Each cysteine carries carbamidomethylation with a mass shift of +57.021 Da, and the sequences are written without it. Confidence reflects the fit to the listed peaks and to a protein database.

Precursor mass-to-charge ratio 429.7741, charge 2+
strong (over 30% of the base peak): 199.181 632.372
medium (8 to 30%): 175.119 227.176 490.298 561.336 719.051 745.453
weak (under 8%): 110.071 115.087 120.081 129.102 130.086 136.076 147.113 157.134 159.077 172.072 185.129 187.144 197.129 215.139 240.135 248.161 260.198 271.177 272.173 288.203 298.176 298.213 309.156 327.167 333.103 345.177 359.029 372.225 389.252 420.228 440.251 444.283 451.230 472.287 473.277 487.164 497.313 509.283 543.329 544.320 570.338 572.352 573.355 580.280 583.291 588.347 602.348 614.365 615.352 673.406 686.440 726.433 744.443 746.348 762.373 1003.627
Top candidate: LLAATTLR
Estimated confidence: high
Modified residues: none
Chemical formula: C38H71N11O11
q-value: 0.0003
Source protein: Band 7 domain-containing protein (g.41049, A0A1B6GIR5)
Precursor neutral mass: 857.534 Da
Peak identities: 157.134 internal LA-CO, 175.119 y1, 185.129 internal LA, 187.144 internal TL-CO, 197.129 internal TL-H2O, 199.181 a2, 215.139 internal TL, 227.176 b2, 271.177 y2-NH3, 288.203 y2, 298.213 b3, 345.177 internal AATT, 372.225 y3-NH3, 389.252 y3, 472.287 y4-H2O, 473.277 y4-NH3, 490.298 y4, 543.329 y5-H2O, 561.336 y5, 614.365 y6-H2O, 615.352 y6-NH3, 632.372 y6, 745.453 y7

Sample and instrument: Experimental condition: organism: Cuerna striata; material: spermatostyles (pooled from several males); extract: SDS-PAGE gel slice, in-gel tryptic digest; fraction: gel slice 4. The proteins had been digested by trypsin. Data acquired on Orbitrap Fusion Lumos.